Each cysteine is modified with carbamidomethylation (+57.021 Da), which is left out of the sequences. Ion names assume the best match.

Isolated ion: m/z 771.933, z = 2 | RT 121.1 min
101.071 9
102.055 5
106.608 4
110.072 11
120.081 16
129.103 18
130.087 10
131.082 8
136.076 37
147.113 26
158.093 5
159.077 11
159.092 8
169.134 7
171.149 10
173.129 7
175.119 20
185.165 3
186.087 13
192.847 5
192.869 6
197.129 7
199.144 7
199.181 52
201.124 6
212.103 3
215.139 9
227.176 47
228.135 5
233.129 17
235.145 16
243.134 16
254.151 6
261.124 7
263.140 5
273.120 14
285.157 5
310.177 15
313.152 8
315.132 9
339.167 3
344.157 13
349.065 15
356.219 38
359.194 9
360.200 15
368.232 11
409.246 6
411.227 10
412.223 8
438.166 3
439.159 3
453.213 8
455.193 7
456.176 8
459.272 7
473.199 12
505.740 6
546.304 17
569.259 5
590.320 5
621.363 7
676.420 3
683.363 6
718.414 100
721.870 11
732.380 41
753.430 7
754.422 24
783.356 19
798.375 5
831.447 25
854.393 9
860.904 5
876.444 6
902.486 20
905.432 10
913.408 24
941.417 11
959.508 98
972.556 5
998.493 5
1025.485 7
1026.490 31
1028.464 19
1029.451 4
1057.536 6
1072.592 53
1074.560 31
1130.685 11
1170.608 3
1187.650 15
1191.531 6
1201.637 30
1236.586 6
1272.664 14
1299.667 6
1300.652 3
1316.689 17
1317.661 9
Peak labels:
ion	m/z
y1	147.113
y2	310.177
y3	411.227
y5	621.363
y6	718.414
y10	1074.560
y11	1187.650
y12	1316.689
b2	227.176
b3	356.219
y1-H2O	129.103
y1-NH3	130.087
y10-NH3	1057.536
y12-NH3	1299.667
a2	199.181
internal-LNG	285.157
internal-PPLT	409.246
Q immonium	101.071
E immonium	102.055
Y immonium	136.076
Possible identities:
* IIELNGGQPPLTYK	99%
Modified residues: none
Molecular formula: C71H115N17O21
Intensity explained: 32%
Bond coverage: 8 of 13
Order not fixed by the main ion series: N5-Q8, P10-L11
Further peaks fit a co-eluting peptide: SANAELGAVWSVGQR [z=2] - b2 159.077, y1 175.119, b3 273.120, b4 344.157, y3 360.200, y4 459.272, b5 473.199, y5 546.304, y6 732.380, y7 831.447, y8 902.486, y9 959.508, y10 1072.592, y11 1201.637

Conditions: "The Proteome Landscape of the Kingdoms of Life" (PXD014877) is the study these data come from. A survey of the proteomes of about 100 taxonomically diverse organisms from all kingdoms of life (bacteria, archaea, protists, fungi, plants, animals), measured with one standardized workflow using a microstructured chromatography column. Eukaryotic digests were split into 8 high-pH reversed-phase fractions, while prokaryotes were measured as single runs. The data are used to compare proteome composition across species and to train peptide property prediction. The sample: organism: Gallus gallus; fraction: high-pH fraction 7. The sample was digested using trypsin. Instrument used: Q Exactive. Fragmentation used: HCD.